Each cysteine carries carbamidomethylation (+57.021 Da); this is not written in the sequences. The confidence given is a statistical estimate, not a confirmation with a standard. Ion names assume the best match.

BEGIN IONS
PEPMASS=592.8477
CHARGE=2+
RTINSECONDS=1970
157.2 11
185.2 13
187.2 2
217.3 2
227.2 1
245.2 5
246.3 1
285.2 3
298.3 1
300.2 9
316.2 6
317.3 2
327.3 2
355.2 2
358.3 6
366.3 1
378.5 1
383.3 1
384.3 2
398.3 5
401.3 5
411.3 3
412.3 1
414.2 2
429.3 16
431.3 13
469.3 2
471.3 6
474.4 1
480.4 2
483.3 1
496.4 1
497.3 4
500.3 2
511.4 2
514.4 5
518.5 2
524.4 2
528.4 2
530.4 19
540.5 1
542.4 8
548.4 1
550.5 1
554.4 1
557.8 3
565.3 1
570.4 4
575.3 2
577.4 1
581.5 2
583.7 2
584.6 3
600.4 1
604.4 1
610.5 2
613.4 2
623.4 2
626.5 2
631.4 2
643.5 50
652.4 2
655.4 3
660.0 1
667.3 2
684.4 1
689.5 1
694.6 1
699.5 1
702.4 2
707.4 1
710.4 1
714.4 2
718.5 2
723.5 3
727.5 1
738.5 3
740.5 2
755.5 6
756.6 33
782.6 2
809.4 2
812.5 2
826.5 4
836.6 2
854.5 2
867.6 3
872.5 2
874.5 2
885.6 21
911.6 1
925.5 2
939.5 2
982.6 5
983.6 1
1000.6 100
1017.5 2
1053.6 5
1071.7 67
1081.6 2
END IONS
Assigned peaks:
431.3,y4
530.4,y5 +V
643.5,y6 +L
756.6,y7 +I
885.6,y8 +E
1000.6,y9 +D
1071.7,y10 +A
185.2,b2 +IA
300.2,b3 +D
429.3,b4 +E
542.4,b5 +I
655.4,b6 +L
414.2,y4-NH3
626.5,y6-NH3
867.6,y8-H2O
982.6,y9-H2O
1053.6,y10-H2O
411.3,b4-H2O
157.2,a2
401.3,a4
514.4,a5
Peptide matches:
* IADEILVNAVK [99%]
Mods: none; Formula: C53H93N13O17; Monoisotopic mass: 1183.6812 Da; Matched intensity: 71%; Backbone bonds with an ion: 7 of 10; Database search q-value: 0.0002; Residues the ladder does not order: N8-K11

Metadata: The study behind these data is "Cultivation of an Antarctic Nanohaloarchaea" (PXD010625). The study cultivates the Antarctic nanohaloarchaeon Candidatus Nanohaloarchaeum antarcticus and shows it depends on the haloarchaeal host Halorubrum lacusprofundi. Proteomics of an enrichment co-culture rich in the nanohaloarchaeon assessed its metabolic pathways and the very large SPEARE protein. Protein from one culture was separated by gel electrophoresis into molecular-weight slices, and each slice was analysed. The sample: run type: fraction series; organism: Candidatus Nanohaloarchaeum antarcticus with Halorubrum lacusprofundi (enrichment co-culture); material: cells (whole cell protein extract); extract: SDS-PAGE gel slice, in-gel trypsin digest; fraction: gel slice below 52 kDa. Protein digestion was performed with trypsin. The mass spectrometer was Orbitrap Fusion Lumos. Fragment tolerance: 0.5 m/z.